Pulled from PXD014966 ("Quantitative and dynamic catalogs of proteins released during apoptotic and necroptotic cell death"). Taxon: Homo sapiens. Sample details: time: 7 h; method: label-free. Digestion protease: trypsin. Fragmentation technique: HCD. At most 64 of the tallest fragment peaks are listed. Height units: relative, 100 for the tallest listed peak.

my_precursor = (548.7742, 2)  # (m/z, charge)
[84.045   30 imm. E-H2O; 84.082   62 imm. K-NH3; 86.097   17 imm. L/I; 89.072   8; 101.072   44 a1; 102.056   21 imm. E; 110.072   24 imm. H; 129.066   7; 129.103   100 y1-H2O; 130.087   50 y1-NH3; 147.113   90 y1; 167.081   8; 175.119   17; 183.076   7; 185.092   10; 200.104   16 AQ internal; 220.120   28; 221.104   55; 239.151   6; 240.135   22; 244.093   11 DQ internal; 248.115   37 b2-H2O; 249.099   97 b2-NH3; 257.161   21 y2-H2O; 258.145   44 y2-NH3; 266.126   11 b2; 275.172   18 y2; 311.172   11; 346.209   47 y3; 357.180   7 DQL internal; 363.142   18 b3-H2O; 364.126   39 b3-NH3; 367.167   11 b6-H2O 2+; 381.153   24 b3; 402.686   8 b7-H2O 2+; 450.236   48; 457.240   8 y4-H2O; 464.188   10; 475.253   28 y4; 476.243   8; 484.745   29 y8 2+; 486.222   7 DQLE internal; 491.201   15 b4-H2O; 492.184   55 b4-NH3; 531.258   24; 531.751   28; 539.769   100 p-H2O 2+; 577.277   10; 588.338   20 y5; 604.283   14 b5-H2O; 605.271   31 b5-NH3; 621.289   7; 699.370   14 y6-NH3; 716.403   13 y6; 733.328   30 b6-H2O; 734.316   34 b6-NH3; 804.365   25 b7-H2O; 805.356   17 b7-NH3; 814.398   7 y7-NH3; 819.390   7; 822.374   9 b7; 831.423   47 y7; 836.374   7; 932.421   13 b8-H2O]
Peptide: QHDQLEAQK
Match confidence: 99%
Mods: none; Elemental formula: C45H73N15O17; Calculated monoisotopic mass: 1095.5309 Da; Precursor mass error: +2.7 ppm; Intensity explained: 81%; Species: Homo sapiens; Neutral mass: 1095.534 Da